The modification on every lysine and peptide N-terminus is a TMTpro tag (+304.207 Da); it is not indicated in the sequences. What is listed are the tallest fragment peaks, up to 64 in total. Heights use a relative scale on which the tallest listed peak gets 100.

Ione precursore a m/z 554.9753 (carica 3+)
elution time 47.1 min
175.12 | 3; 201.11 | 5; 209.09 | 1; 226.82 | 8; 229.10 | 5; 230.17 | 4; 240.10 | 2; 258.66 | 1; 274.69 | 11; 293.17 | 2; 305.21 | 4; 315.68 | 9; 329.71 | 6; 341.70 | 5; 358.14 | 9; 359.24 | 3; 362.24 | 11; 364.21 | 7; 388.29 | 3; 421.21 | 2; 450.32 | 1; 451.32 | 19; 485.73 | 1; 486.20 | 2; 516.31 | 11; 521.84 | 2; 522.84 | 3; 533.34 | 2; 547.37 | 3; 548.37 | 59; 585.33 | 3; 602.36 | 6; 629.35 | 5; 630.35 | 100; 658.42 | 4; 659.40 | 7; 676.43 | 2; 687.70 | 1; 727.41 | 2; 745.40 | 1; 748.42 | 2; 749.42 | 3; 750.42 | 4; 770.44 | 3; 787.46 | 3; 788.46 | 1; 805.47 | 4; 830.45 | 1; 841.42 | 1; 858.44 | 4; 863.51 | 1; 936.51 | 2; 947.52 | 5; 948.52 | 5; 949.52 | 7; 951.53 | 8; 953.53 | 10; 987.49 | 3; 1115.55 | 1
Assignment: GPGNPMEQPK (prob. 99%)
Formula: C60[13C]14H121N15[15N]4O21S
Mass error: -0.9 ppm
Matched intensity: 68%
Stretches of unproven order: P2-G3
Matched peaks: 630.35 is b4, 548.37 is y2, 451.32 is y1, 516.31 is b3, 362.24 is b1, 274.69 is y2^2, 358.14 is int PME, 659.40 is y3-NH3, 602.36 is a4, 201.11 is int PM-CO, 229.10 is int PM, 305.21 is intact tag, 805.47 is y4, 858.44 is b6, 658.42 is y3-H2O, 987.49 is b7, 787.46 is y4-H2O, 676.43 is y3, 486.20 is int PMEQ, 727.41 is b5, 936.51 is y5, 841.42 is b6-NH3, 830.45 is a6, 1115.55 is b8

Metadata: The digesting enzyme was trypsin. Source instrument: Orbitrap Fusion Lumos.